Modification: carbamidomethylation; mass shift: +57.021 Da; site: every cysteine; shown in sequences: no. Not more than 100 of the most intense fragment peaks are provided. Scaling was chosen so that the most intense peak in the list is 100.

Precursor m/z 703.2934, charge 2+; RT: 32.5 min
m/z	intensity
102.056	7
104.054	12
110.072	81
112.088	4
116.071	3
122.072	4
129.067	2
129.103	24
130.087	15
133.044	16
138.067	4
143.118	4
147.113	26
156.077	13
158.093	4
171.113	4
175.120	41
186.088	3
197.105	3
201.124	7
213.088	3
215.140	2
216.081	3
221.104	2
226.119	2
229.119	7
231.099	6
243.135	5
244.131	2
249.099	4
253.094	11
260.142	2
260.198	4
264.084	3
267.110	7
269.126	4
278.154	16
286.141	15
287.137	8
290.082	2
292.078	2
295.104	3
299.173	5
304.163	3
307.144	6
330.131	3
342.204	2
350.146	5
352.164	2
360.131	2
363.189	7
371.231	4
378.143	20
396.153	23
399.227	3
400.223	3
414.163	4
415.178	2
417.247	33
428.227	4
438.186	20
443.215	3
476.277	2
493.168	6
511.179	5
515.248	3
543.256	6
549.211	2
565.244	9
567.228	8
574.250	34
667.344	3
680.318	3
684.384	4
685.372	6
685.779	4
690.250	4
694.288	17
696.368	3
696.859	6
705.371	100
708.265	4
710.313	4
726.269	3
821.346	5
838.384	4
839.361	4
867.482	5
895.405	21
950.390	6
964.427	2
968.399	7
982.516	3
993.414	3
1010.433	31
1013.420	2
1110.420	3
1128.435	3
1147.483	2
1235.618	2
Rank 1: EEHN[Deamidated]GGTLECMK, probability 0.99
Modified residues: deamidation on N4 | Calculated mass: 1404.5650 Da | Error: +5.2 ppm | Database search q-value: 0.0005 | Source protein: NADH-ubiquinone oxidoreductase (CAALFM_CR02620CA, Q5A222) | Position in protein: 62-73 | Order not shown by the fragments: G6-T7
Ion assignments: 102.056 = a1, 104.054 = Imm-M, 110.072 = Imm-H, 129.103 = y1-H2O, 130.087 = y1-NH3, 133.044 = Imm-C(cam), 147.113 = y1, 215.140 = internal-TL, 231.099 = a2, 243.135 = internal-LE, 249.099 = internal-EH-H2O, 253.094 = internal-HN[Deamidated], 260.142 = y2-H2O, 264.084 = internal-CM-CO, 267.110 = internal-EH, 278.154 = y2, 290.082 = internal-EC, 292.078 = internal-CM, 378.143 = b3-H2O, 396.153 = b3, 438.186 = y3, 493.168 = b4-H2O, 511.179 = b4, 565.244 = y10-H2O++, 567.228 = y4, 574.250 = y10++, 680.318 = y5, 694.288 = precursor-H2O++, 708.265 = b7-H2O, 726.269 = b7, 821.346 = b8-H2O, 838.384 = y7, 839.361 = b8, 895.405 = y8, 950.390 = b9-H2O, 968.399 = b9, 993.414 = y9-NH3, 1010.433 = y9, 1110.420 = b10-H2O, 1128.435 = b10, 1147.483 = y10

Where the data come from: The sample comes from Candida albicans. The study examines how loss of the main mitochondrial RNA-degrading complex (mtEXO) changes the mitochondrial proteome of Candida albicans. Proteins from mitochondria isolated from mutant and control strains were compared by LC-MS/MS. Conditions of this sample: material: isolated mitochondria; extract: FASP trypsin digest. Peptides were produced with trypsin as the protease. Instrument = LTQ Orbitrap Elite; fragmentation = HCD.